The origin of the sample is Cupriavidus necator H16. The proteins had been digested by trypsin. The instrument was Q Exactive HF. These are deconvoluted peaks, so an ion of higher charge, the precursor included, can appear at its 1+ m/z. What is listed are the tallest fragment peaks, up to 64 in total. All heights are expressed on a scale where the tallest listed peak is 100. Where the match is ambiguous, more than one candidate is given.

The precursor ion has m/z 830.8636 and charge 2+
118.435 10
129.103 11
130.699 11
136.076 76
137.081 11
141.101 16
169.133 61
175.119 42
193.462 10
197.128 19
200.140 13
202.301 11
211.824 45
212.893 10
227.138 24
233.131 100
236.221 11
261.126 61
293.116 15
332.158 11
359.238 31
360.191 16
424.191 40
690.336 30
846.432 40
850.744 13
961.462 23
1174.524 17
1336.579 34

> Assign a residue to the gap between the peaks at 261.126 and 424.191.
The residue mass of tyrosine (Y) is 163.063, which matches the gap of 163.065.

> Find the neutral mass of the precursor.
Applying (m/z − 1.00728) × 2 yields 1659.713 Da.

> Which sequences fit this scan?
M(+15.99)LYEM(+15.99)DGVSEDLAR 0.99

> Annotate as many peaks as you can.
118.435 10 n/a
129.103 11 n/a
130.699 11 n/a
136.076 76 immonium Y
137.081 11 immonium Y iso1
141.101 16 n/a
169.133 61 n/a
175.119 42 y1
193.462 10 n/a
197.128 19 b2-CH4SO
200.140 13 n/a
202.301 11 n/a
211.824 45 n/a
212.893 10 n/a
227.138 24 n/a
233.131 100 a2
236.221 11 n/a
261.126 61 b2
293.116 15 n/a
332.158 11 n/a
359.238 31 y3
360.191 16 b3-CH4SO
424.191 40 b3
690.336 30 y6
846.432 40 y8
850.744 13 n/a
961.462 23 y9
1174.524 17 n/a
1336.579 34 n/a

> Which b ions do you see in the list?
b2 and b3.

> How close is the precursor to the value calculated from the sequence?
+0.4 ppm, based on a calculated m/z of 830.8633.

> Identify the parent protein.
Large ribosomal subunit protein uL16 (rplP, Q0K626), residues 102 to 115.